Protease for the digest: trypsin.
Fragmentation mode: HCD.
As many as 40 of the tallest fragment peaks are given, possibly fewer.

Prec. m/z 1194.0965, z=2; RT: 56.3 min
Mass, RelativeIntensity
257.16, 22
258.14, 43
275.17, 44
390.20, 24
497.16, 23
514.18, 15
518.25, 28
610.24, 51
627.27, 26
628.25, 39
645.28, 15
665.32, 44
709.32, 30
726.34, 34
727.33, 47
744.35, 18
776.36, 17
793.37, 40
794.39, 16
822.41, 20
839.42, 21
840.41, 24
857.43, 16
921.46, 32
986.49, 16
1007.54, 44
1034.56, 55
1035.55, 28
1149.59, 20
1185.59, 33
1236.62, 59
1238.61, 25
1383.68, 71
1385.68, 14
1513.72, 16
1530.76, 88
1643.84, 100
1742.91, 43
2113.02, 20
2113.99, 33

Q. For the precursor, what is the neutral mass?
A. Neutral mass: 2386.178 Da; formula: (m/z − 1.00728) × 2.

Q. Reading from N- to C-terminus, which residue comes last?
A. K (lysine).

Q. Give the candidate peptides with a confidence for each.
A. GNSDGTLVLFFSDLKQFQDQK (confidence 0.99)

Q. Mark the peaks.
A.
275.17,y2
390.20,y3
518.25,y4
665.32,y5
793.37,y6
921.46,y7
1034.56,y8
1149.59,y9
1236.62,y10
1383.68,y11
1530.76,y12
1643.84,y13
822.41,y13^2
1742.91,y14
1007.54,y17^2
645.28,b7
744.35,b8
857.43,b9
1238.61,b12
2113.02,b19
257.16,y2-18
258.14,y2-17
776.36,y6-17
1513.72,y12-17
514.18,b6-18
627.27,b7-18
628.25,b7-17
726.34,b8-18
727.33,b8-17
839.42,b9-18
840.41,b9-17
986.49,b10-18
1185.59,precursor-17^2